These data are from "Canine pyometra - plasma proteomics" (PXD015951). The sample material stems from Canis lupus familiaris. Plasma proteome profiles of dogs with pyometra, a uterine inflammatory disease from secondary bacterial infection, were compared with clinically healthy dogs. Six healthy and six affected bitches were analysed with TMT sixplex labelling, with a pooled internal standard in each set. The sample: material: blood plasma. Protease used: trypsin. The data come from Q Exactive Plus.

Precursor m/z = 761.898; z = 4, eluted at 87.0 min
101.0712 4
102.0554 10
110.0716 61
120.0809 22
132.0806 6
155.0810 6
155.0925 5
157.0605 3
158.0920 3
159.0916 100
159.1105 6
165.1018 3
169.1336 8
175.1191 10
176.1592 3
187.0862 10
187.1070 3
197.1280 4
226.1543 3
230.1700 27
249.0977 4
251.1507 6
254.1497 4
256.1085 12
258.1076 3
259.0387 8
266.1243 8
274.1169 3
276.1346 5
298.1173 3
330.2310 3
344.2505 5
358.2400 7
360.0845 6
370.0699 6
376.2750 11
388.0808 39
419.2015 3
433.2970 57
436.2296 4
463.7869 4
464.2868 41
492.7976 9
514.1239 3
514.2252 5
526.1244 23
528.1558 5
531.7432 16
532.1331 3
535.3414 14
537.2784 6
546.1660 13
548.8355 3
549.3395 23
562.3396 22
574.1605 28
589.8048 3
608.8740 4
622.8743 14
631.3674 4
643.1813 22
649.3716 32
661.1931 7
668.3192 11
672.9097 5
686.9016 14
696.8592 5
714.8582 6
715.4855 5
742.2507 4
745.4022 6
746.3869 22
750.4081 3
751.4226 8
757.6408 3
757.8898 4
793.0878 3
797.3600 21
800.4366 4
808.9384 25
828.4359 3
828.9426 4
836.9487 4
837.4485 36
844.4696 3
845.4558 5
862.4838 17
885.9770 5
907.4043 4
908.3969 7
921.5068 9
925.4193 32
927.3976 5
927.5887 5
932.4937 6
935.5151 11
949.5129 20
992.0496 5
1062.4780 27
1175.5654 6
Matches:
1. (tmt)-QK(tmt)PDGIFQEDGPVIHQEMTGGFR (confidence 0.99)
Matched intensity: 43%
Source protein: Complement C3 (C3, A0A8C0NYP3)
Stretches of unproven order: Q1-K2, P3-D4, G20-F22
Annotation: 101.0712 (Q immonium) | 102.0554 (E immonium) | 110.0716 (H immonium) | 120.0809 (F immonium) | 158.0920 (y1-NH3) | 175.1191 (y1) | 230.1700 (cleaved tag) | 254.1497 (internal GPV) | 330.2310 (a1) | 419.2015 (y4-NH3) | 436.2296 (y4) | 464.2868 (b4^2+) | 492.7976 (b5^2+) | 531.7432 (y9^2+) | 537.2784 (y5) | 549.3395 (b6^2+) | 622.8743 (b7^2+) | 668.3192 (y6) | 686.9016 (b8^2+) | 714.8582 (y13^2+) | 715.4855 (b2) | 751.4226 (b9^2+) | 757.6408 (parent-NH3^4+) | 757.8898 (parent-NH3^4+ isotope) | 793.0878 (b17^3+) | 797.3600 (y7) | 808.9384 (b10^2+) | 828.4359 (b11-H2O^2+) | 828.9426 (b11-NH3^2+) | 837.4485 (b11^2+) | 885.9770 (b12^2+) | 907.4043 (y8-H2O) | 908.3969 (y8-NH3) | 925.4193 (y8) | 935.5151 (b13^2+) | 992.0496 (b14^2+) | 1062.4780 (y9) | 1175.5654 (y10)